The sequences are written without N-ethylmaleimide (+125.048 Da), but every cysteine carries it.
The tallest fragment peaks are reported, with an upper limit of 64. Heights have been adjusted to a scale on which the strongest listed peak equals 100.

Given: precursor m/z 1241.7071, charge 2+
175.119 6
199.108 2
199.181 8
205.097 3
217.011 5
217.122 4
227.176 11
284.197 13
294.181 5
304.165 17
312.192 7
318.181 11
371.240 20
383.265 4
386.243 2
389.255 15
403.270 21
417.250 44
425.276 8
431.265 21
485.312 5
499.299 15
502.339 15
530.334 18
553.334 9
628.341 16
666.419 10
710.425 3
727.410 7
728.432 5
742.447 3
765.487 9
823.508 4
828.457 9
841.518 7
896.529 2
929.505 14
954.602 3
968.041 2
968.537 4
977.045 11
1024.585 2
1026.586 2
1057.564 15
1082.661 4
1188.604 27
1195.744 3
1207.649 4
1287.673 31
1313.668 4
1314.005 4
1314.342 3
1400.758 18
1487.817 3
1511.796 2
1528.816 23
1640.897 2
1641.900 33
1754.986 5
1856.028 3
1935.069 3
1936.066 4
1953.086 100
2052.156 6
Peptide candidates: {"IIGFVPTILQIVMQTTVEQPVR": 0.99}
Modified residues: none; Molecular formula: C114H192N28O31S; Theoretical neutral mass: 2481.4029 Da; Intensity explained: 90%; Bond coverage: 19 of 21; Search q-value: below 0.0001; From protein: GH01576p (msk, Q86NK4); Position in protein: 34-55; Species: Drosophila melanogaster; Precursor neutral mass: 2481.400 Da
Ion assignments: 175.12 y1 | 371.24 y3 | 499.30 y4 | 628.34 y5 | 727.41 y6 | 828.46 y7 | 929.51 y8 | 1057.56 y9 | 1188.60 y10 | 1287.67 y11 | 1400.76 y12 | 1528.82 y13 | 1641.90 y14 | 1754.99 y15 | 1856.03 y16 | 1953.09 y17 | 977.05 y17++ | 2052.16 y18 | 1026.59 y18++ | 227.18 b2 | 284.20 b3 | 431.27 b4 | 530.33 b5 | 728.43 b7 | 841.52 b8 | 954.60 b9 | 1082.66 b10 | 1195.74 b11 | 1511.80 y13-NH3 | 1935.07 y17-H2O | 1936.07 y17-NH3 | 968.04 y17-H2O++ | 968.54 y17-NH3++ | 710.43 b7-H2O | 823.51 b8-H2O | 199.18 a2 | 403.27 a4 | 502.34 a5 | 199.11 int. PT | 205.10 int. GF | 294.18 int. PTI-H2O | 304.17 int. GFV | 312.19 int. PTI | 318.18 int. IGF | 417.25 int. IGFV | 425.28 int. PTIL | 553.33 int. PTILQ | 666.42 int. PTILQI

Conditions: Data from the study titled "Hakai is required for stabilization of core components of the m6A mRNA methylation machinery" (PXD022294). Organism: Drosophila melanogaster. Conditions of this sample: strain: S2R+; material: cells; genotype: control knockdown (lacZ dsRNA). The digesting enzyme was trypsin. Setup: Q Exactive Plus, HCD.